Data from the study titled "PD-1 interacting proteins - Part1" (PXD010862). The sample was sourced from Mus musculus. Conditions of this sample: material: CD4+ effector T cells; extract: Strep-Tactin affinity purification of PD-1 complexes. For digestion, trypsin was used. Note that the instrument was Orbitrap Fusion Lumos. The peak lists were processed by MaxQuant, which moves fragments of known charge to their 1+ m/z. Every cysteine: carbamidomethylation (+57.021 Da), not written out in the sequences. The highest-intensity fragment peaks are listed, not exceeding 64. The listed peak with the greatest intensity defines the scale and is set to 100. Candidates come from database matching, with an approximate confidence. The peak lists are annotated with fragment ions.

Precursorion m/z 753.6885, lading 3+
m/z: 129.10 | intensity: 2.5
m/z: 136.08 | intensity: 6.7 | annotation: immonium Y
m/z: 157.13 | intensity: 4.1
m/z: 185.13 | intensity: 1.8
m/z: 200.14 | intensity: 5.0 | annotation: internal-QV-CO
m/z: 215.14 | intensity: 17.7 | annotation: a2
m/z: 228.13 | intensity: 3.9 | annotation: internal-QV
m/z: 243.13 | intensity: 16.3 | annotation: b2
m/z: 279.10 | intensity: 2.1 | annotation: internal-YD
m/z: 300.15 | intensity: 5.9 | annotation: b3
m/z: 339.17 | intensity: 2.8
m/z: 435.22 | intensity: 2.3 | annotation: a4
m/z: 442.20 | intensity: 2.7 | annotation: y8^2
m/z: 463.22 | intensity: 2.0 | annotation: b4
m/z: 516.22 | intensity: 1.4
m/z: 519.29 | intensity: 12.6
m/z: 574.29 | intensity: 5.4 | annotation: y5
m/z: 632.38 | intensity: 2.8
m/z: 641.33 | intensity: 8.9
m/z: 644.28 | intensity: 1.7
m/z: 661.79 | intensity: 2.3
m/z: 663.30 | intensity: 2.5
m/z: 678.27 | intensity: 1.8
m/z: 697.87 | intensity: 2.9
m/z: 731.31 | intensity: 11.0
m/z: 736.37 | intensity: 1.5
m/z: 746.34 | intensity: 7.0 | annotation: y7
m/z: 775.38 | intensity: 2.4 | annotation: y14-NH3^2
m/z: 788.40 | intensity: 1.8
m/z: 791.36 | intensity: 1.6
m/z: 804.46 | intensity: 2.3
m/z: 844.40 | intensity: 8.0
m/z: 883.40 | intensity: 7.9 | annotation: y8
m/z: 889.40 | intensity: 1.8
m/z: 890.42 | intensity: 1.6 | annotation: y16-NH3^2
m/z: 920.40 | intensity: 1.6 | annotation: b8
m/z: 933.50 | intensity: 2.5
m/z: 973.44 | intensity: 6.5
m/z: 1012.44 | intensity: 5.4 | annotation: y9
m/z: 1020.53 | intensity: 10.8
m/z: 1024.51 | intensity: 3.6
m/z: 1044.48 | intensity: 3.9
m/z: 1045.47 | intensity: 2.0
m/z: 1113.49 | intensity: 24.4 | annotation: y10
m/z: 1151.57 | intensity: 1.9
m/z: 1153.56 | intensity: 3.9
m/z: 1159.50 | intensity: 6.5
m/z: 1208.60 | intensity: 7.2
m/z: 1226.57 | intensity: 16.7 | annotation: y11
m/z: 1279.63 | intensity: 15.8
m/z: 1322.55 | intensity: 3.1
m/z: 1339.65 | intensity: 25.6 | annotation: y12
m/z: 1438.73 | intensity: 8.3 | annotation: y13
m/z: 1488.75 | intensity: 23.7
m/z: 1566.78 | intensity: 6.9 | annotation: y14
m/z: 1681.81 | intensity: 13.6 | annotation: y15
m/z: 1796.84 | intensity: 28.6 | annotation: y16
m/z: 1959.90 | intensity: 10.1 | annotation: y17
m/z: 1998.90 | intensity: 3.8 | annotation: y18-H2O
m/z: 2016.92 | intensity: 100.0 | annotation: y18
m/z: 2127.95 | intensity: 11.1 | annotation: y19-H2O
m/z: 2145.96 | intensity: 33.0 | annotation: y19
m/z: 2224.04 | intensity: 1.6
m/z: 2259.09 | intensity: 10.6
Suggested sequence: IEGYDDQVLITEHGDLGNS[+27.9949]R 85% / anything else 15%
Modifications: formylation on S19
Calculated mass: 2258.0451 Da
Bond coverage: 14 of 19
Source protein: F-actin-capping protein subunit alpha-1 (Capza1, P47753)
Position in protein: 67-86
Protein's organism: Mus musculus
Measured neutral mass: 2258.044 Da
Order not fixed by the main ion series: G14-D15, L16-R20